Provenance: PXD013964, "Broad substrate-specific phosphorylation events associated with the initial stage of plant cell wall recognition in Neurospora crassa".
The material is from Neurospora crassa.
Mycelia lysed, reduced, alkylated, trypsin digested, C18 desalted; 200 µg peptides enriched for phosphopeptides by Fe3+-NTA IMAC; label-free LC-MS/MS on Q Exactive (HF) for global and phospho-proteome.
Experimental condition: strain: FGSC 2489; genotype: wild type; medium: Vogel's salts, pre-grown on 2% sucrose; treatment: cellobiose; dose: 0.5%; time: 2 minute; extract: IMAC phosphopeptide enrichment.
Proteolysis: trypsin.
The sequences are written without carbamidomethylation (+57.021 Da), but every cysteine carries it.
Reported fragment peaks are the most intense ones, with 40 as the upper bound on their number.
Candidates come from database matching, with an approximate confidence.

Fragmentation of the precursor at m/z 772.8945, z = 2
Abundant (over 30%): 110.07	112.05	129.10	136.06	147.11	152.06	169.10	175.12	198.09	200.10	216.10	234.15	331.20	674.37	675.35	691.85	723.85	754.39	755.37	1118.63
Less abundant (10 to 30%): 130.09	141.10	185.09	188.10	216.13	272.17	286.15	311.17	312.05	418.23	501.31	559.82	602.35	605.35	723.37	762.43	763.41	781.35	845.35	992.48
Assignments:
* 147.11 = y1
* 234.15 = y2
* 331.20 = y3
* 418.23 = y4
* 216.10 = b2
* 129.10 = y1-H2O
* 130.09 = y1-NH3
* 216.13 = y2-H2O
* 1118.63 = y11-H3PO4
* 559.82 = y11-H3PO4 2+
* 198.09 = b2-H2O
* 311.17 = b3-H2O
* 762.43 = b7-H3PO4
* 188.10 = a2
Sequences that fit:
* NTIPPRT(+79.97)PVASPSK | 95%
Mods: phosphorylation on T7; Elemental formula: C64H110N19O23P; Intensity explained: 39%; Bonds covered: 5 of 13; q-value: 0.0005; Protein match: Oxysterol-binding protein (NCU03258, Q7RW03); Protein positions: 423-436; Species: Neurospora crassa; Order not fixed by the main ion series: N1-T2, I3-A10